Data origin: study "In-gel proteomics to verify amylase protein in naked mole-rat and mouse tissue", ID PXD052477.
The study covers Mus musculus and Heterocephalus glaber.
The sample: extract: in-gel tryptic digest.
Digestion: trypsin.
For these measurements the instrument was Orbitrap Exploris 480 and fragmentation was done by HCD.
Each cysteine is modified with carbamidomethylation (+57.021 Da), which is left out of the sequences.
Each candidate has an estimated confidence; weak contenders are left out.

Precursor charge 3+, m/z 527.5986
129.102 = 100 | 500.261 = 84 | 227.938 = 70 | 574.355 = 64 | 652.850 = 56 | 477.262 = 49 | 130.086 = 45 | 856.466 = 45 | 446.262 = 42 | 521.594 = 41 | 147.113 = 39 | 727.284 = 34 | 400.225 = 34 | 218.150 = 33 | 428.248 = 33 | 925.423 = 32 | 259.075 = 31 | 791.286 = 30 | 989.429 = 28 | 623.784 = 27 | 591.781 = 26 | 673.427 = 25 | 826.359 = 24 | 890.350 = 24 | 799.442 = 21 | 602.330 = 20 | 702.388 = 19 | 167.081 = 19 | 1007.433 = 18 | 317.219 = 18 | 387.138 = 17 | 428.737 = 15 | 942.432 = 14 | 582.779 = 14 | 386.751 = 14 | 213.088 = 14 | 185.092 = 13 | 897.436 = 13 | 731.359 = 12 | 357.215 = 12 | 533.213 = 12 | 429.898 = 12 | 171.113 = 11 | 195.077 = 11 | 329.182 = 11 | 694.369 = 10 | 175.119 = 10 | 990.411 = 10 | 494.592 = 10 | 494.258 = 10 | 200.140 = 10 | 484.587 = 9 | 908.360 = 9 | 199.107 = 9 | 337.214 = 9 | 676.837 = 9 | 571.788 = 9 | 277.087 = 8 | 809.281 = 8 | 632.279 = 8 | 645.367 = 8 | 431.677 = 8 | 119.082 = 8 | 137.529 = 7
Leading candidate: EM(ox)TCRDVVKEVAK - confident, 99%
Modified residues: oxidation on M2
Monoisotopic mass: 1579.7698 Da
Error: +2.6 ppm
Precursor neutral mass: 1579.774 Da
Stretches of unproven order: C4-D6
Annotated peaks:
mz,ion
129.102,y1-H2O
130.086,y1-NH3
147.113,y1
171.113,int VA
200.140,y2-H2O
213.088,b2-CH4SO
218.150,y2
259.075,b2-H2O
277.087,b2
317.219,y3
337.214,y6^2
357.215,int VKE
386.751,y7^2
428.248,y4-H2O
446.262,y4
484.587,y12^3
521.594,precursor-H2O^3
533.213,int TCRD
574.355,y5
602.330,y10^2
623.784,b10-H2O^2
652.850,y11^2
673.427,y6
791.286,b6-H2O
809.281,b6
890.350,b7-H2O
908.360,b7
989.429,b8-H2O
990.411,b8-NH3
1007.433,b8